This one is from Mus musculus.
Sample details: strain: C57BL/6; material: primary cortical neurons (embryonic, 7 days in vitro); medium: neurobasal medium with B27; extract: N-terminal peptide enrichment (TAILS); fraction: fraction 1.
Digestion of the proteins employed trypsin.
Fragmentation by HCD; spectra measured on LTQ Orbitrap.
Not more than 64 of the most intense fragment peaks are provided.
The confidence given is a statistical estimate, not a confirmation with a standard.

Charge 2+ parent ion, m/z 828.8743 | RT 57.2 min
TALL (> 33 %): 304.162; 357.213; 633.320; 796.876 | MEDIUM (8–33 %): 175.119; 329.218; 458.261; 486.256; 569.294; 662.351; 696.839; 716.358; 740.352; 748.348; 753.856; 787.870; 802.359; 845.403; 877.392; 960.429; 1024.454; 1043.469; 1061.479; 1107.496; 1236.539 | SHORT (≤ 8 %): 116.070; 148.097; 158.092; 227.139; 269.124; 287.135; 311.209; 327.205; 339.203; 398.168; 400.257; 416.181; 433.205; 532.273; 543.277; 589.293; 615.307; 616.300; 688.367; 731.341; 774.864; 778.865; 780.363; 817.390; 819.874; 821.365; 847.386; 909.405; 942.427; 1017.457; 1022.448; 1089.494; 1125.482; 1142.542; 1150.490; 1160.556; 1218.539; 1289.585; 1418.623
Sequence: ASK(but)EM(ox)FEDTVEER
ID confidence: likely
Not ruled out: none close
Neutral mass: 1655.734 Da
Identified fragments: 796.876 = p-64^2 | 633.320 = y5 | 304.162 = y2 | 357.213 = b3 | 1107.496 = y9-64 | 960.429 = b8-64 | 486.256 = b4 | 175.119 = y1 | 1236.539 = y10-64 | 458.261 = a4 | 329.218 = a3 | 1024.454 = y8 | 569.294 = b5-64 | 748.348 = y6 | 845.403 = b7-64 | 1061.479 = b9-64 | 877.392 = y7 | 716.358 = b6-64 | 339.203 = b3-18 | 1289.585 = b11-64 | 158.092 = y1-17 | 287.135 = y2-17 | 1160.556 = b10-64 | 532.273 = y4 | 433.205 = y3 | 819.874 = p-18^2 | 780.363 = b6 | 909.405 = b7 | 616.300 = y5-17 | 1125.482 = b9 | 416.181 = y3-17 | 615.307 = y5-18